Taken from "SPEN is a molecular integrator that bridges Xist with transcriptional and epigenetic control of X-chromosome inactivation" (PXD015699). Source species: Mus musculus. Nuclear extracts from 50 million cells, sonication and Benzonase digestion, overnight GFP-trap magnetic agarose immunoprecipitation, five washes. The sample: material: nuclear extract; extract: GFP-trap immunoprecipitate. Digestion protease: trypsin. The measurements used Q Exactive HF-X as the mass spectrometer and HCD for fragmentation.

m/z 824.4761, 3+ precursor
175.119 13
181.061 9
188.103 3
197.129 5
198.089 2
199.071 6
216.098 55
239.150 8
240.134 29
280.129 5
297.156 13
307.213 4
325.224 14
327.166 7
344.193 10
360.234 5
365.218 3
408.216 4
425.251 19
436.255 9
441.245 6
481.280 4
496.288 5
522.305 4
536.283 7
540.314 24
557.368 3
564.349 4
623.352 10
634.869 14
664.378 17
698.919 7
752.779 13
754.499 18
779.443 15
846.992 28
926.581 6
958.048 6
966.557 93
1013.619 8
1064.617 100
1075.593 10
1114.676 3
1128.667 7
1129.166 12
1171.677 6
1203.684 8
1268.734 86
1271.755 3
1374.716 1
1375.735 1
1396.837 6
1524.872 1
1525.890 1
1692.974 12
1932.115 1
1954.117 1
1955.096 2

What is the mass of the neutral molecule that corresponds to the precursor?
2470.406 Da, obtained as 3 × (m/z − 1.00728).

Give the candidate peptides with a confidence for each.
#1 SQKPVPAAPAQKPGTSTAPVVVGKR, very high

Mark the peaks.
{"175.119": "y1", "360.234": "y3", "754.499": "y7", "926.581": "y9", "1013.619": "y10", "1171.677": "y12", "1268.734": "y13", "634.869": "y13++", "1396.837": "y14", "698.919": "y14++", "1524.872": "y15", "1692.974": "y17", "846.992": "y17++", "1932.115": "y20", "966.557": "y20++", "1064.617": "y22++", "1128.667": "y23++", "752.779": "y23+++", "216.098": "b2", "344.193": "b3", "441.245": "b4", "540.314": "b5", "779.443": "b8", "1075.593": "b11", "1203.684": "b12", "958.048": "y20-NH3++", "198.089": "b2-H2O", "199.071": "b2-NH3", "327.166": "b3-NH3", "522.305": "b5-H2O", "188.103": "a2", "197.129": "int(PV)", "240.134": "int(PAA)", "297.156": "int(PAQ)", "325.224": "int(KPV)", "365.218": "int(PVPA)", "425.251": "int(PAQK)", "436.255": "int(PVPAA)", "536.283": "int(PAAPAQ)", "1129.166": "y23++ iso1"}